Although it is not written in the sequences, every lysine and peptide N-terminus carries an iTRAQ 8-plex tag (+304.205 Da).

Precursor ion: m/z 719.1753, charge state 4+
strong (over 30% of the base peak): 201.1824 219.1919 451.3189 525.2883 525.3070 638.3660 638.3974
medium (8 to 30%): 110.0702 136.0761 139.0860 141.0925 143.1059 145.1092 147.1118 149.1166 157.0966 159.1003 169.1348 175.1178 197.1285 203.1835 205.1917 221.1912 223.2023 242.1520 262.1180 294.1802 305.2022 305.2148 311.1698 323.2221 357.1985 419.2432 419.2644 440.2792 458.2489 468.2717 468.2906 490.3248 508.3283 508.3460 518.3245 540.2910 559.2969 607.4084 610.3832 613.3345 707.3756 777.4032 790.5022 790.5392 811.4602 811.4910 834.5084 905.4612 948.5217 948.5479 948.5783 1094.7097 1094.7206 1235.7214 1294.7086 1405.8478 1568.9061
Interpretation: YGLPVNFQAMLLQPNKK (90%)
Formula: C112[13C]21H217N32[15N]3O32S
Matched intensity: 21%
Bond coverage: 7 of 16
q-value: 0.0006
Organism: Felis catus
Measured neutral mass: 2872.672 Da
Labelled peaks: 136.0761 (immonium Y); 305.2148 (intact tag); 440.2792 (a1); 451.3189 (y1); 468.2717 (b1); 525.2883 (b2); 610.3832 (a3); 790.5022 (y8^2); 834.5084 (b5); 948.5479 (b6); 1094.7097 (y4); 1294.7086 (b9)
Probably co-isolated: NHGVVMPDANKENTLNQLVGAAFGAAGQR (5+, m/z 718.39): 175.1178 (y1); 559.2969 (y6); 613.3345 (b3); 777.4032 (y8); 905.4612 (y10)

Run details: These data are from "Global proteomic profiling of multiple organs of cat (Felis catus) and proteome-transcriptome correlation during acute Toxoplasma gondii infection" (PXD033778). Sampled organism(s): Felis catus. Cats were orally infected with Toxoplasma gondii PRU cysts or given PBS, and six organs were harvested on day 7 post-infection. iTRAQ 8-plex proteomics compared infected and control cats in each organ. The sample: time: 7 days post-infection. Digestion: trypsin. Instrument | TripleTOF 5600.